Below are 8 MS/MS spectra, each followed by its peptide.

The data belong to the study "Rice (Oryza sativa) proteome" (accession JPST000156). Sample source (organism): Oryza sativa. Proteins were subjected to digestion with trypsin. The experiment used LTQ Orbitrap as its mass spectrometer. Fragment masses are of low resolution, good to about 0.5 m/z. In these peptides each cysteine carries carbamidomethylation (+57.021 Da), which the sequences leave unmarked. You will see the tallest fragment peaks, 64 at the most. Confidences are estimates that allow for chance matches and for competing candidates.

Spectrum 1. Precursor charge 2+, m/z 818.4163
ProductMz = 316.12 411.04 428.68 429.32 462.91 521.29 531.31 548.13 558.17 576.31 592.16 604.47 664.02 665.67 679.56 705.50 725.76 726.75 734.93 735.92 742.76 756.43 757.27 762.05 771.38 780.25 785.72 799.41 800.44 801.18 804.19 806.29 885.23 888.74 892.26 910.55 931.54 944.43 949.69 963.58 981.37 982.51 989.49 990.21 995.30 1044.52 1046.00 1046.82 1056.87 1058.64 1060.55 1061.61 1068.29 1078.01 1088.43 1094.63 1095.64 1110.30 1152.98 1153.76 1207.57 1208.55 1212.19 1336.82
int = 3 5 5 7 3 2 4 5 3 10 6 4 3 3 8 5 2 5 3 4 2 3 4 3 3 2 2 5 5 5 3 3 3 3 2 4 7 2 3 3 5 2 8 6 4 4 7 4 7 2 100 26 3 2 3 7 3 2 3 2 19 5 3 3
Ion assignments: y4 = 521.29, y6 = 705.50, y8 = 963.58, y9 = 1060.55, y10 = 1207.57, y11 = 1336.82, b4 = 429.32, b5 = 576.31, b8 = 931.54, b9 = 1044.52, y9+i = 1061.61, y10+i = 1208.55
Matches:
1) LGEEFPEELANFLK | 99%
PTMs: none
Formula: C76H114N16O24
Error: -0.7 ppm
Order taken from the database: L1-E3, N11-K14

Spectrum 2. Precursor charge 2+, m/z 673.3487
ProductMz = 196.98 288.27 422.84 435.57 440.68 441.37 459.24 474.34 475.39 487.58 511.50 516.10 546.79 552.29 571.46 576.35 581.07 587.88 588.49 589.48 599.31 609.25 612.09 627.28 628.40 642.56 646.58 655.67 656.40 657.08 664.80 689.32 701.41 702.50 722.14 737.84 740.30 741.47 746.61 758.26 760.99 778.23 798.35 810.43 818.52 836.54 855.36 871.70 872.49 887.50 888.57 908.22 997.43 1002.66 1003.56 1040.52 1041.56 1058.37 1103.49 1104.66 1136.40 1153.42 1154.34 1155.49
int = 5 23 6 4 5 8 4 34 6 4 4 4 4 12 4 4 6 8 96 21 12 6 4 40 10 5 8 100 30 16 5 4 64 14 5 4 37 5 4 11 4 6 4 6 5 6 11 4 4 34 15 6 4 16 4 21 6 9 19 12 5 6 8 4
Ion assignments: y2 = 288.27, y3 = 474.34, y4 = 588.49, y5 = 701.41, y6 = 887.50, y7 = 1002.66, y8 = 1103.49, y8^2 = 552.29, b4 = 459.24, b6 = 758.26, b7 = 872.49, b8 = 1058.37, b4-H2O = 441.37, b5-H2O = 627.28, b6-H2O = 740.30, b7-NH3 = 855.36, b8-H2O = 1040.52, y3+i = 475.39, y4+i = 589.48, b5-H2O+i = 628.40, y5+i = 702.50, b6-H2O+i = 741.47, y6+i = 888.57, y7+i = 1003.56, y8+i = 1104.66
Matches:
1) ELTDWLNWLR | 99%
PTMs: none
Formula: C63H92N16O17
Error: +0.2 ppm
Order taken from the database: E1-L2, L9-R10

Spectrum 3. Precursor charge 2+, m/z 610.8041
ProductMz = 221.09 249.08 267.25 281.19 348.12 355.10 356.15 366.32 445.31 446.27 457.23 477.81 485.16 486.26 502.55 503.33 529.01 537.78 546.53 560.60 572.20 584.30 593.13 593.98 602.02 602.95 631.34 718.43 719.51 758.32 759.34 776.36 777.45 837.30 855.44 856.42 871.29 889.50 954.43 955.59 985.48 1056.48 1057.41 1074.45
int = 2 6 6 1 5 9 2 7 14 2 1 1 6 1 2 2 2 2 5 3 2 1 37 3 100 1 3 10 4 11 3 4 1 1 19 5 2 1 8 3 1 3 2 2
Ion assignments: y4 = 445.31, y6 = 631.34, y7 = 718.43, y8 = 855.44, y9 = 954.43, y10^2 = 546.53, b2 = 267.25, b3 = 366.32, b7 = 776.36, b2-H2O = 249.08, b3-H2O = 348.12, b4-H2O = 485.16, b7-H2O = 758.32, b8-H2O = 871.29, b9-H2O = 985.48, b10-H2O = 1056.48, prec-H2O^2 = 602.02, y4+i = 446.27, b4-H2O+i = 486.26, y7+i = 719.51, b7+i = 777.45, y8+i = 856.42, y9+i = 955.59
Matches:
1) EHVHSADLNAK | 99%
PTMs: none
Formula: C51H81N17O18
Error: -0.7 ppm
Order taken from the database: A6-D7, L8-K11

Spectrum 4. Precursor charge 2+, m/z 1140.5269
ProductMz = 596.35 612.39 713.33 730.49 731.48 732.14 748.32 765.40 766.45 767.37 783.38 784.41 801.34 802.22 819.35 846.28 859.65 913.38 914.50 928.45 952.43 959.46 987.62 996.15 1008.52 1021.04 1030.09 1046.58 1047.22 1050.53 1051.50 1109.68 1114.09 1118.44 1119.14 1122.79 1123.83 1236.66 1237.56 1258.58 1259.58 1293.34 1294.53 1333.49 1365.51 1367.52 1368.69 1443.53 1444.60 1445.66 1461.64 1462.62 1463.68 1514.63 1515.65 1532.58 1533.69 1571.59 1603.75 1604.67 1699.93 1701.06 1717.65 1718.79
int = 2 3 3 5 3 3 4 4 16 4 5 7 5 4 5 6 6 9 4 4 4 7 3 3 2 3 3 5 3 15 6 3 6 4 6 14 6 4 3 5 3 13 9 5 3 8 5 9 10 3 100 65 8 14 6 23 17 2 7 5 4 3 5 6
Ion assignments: y7 = 766.45, y8 = 913.38, y9 = 1050.53, y10 = 1236.66, y13 = 1461.64, y14 = 1532.58, y15 = 1603.75, y17^2 = 952.43, y19^2 = 1046.58, b8 = 819.35, b13 = 1367.52, b14 = 1514.63, b15 = 1571.59, y13-H2O = 1443.53, y13-NH3 = 1444.60, b8-H2O = 801.34, y7+i = 767.37, y8+i = 914.50, y9+i = 1051.50, y10+i = 1237.56, b13+i = 1368.69, y13-NH3+i = 1445.66, y13+i = 1462.62, y14+i = 1533.69, y15+i = 1604.67
Matches:
1) TSTSWNAAPAGWHFGQTFEGK | 99%
PTMs: none
Formula: C104H142N28O31
Error: -0.1 ppm
Order taken from the database: T1-S2, T3-S4, W5-N6, P9-G11, Q16-K21

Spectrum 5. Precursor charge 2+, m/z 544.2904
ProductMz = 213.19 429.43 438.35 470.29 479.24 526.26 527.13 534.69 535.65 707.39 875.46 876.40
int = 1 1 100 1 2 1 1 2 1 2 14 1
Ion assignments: y11 = 875.46, b2 = 213.19, b5 = 438.35, y11+i = 876.40
Matches:
1) VIPAGSTGGSGGK | 90%
PTMs: none
Formula: C45H78N14O17
Error: -0.6 ppm
Order taken from the database: V1-I2, P3-G5, S6-K13

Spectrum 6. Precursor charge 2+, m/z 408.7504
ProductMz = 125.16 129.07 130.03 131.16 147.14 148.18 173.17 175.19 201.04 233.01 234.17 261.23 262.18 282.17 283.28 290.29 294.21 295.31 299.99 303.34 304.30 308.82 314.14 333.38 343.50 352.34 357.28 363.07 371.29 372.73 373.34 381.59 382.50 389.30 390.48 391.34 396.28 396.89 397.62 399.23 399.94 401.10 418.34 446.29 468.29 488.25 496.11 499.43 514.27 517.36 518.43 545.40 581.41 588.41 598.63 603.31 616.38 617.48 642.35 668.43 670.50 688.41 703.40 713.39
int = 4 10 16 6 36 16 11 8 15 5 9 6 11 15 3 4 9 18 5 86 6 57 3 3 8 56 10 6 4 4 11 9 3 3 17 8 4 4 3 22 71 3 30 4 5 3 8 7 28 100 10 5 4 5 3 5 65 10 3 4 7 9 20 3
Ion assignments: y1 = 147.14, y2 = 303.34, y3 = 418.34, y4 = 517.36, y5 = 616.38, y5^2 = 308.82, y6 = 703.40, y6^2 = 352.34, b2 = 201.04, b4 = 399.23, b5 = 514.27, b6 = 670.50, y1-H2O = 129.07, y1-NH3 = 130.03, b3-H2O = 282.17, a2 = 173.17, a4 = 371.29, a6 = 642.35, prec-H2O^2 = 399.94, y4+i = 518.43, y5+i = 617.48
Matches:
1) LSVVDRK | 99%
PTMs: none
Formula: C35H65N11O11
Error: -0.3 ppm
Order taken from the database: none

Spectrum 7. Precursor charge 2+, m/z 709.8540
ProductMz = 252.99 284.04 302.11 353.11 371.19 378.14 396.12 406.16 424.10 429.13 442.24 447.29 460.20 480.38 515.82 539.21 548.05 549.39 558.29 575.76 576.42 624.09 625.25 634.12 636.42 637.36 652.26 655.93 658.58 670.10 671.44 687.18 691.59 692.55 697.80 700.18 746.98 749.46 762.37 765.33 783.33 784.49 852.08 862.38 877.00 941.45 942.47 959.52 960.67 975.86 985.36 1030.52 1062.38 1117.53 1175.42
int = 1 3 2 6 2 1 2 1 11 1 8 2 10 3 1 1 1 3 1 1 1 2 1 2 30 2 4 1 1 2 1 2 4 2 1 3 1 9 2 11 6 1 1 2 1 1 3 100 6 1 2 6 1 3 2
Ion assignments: y5 = 549.39, y6 = 636.42, y7 = 749.46, y8 = 862.38, y9 = 959.52, y9^2 = 480.38, y10 = 1030.52, y11 = 1117.53, b5 = 460.20, b8 = 783.33, y9-NH3 = 942.47, b3-H2O = 284.04, b4-H2O = 371.19, b5-H2O = 442.24, b7-H2O = 652.26, b8-H2O = 765.33, y6+i = 637.36, b8+i = 784.49, y9+i = 960.67
Matches:
1) EGDSAPLISDSLSK | 99%
PTMs: none
Formula: C59H99N15O25
Error: -0.1 ppm
Order taken from the database: E1-D3, D10-K14

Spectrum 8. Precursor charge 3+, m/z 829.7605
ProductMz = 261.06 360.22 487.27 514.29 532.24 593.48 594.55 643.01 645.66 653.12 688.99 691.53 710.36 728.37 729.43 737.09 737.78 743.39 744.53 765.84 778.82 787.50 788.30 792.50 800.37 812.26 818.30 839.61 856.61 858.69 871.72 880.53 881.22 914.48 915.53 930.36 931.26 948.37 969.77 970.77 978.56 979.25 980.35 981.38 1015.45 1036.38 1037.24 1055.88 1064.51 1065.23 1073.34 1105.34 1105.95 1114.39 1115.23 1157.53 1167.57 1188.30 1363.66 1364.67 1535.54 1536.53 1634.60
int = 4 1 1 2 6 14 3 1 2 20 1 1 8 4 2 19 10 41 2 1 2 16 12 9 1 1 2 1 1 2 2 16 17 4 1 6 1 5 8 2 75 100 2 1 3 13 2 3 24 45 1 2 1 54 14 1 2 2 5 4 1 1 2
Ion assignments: y5 = 593.48, y12^2 = 737.09, y13^2 = 787.50, y14^2 = 880.53, y15^2 = 930.36, y16^2 = 978.56, y16^3 = 653.12, y17^2 = 1036.38, y19^2 = 1114.39, y19^3 = 743.39, y20^3 = 792.50, b2 = 261.06, b5 = 532.24, b7 = 728.37, b8 = 914.48, b9 = 1015.45, b16^2 = 948.37, y16-H2O^2 = 969.77, y19-H2O^2 = 1105.34, y5+i = 594.55, b7+i = 729.43, b8+i = 915.53
Matches:
1) LFVGDPVWTPYNRPHDHLPAR | 99%
PTMs: none
Formula: C116H167N33O29
Error: -0.4 ppm
Order taken from the database: V3-G4, P10-D16, H17-R21